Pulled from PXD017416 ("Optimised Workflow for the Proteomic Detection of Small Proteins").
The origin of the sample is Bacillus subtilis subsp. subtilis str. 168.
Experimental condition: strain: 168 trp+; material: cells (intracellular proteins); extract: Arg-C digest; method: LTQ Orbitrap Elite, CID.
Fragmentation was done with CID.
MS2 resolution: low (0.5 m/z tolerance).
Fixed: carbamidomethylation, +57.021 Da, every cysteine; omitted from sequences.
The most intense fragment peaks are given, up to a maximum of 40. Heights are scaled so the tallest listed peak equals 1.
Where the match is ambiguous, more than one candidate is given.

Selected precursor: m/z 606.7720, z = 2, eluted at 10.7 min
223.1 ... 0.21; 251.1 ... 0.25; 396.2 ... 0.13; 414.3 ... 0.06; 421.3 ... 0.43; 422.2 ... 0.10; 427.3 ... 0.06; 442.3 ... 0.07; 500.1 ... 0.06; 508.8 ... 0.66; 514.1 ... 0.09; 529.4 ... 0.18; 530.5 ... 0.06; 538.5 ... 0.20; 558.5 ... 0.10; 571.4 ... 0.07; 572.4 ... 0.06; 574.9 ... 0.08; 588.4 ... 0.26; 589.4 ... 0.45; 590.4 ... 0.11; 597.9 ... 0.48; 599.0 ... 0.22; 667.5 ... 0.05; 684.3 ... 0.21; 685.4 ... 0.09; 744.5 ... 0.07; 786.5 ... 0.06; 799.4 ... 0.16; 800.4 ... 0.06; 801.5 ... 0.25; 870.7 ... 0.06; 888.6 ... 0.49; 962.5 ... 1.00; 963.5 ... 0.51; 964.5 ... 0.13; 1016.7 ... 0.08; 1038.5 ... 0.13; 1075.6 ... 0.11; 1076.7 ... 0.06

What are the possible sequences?
HIYDQEHDR
Match confidence: very high, 99%

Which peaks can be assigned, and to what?
a2 = 223.1 | b2 = 251.1 | b3-H2O = 396.2 | b3 = 414.3 | y3 = 427.3 | b4 = 529.4 | b4 13C = 530.5 | y8++ = 538.5 | precursor-H2O++ = 597.9 | y5-NH3 = 667.5 | y5 = 684.3 | y5 13C = 685.4 | b6 = 786.5 | y6 = 799.4 | y6 13C = 800.4 | y7 = 962.5 | y7 13C = 963.5 | b8 = 1038.5 | y8 = 1075.6 | y8 13C = 1076.7

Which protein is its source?
Methylthioribose kinase (mtnK, O31663), residues 48 to 56.

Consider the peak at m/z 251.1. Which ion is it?
m/z 251.1 is labelled b2, which refers to the first 2 residues (HI), charge 1+.

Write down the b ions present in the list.
b2, b3, b4, b6 and b8.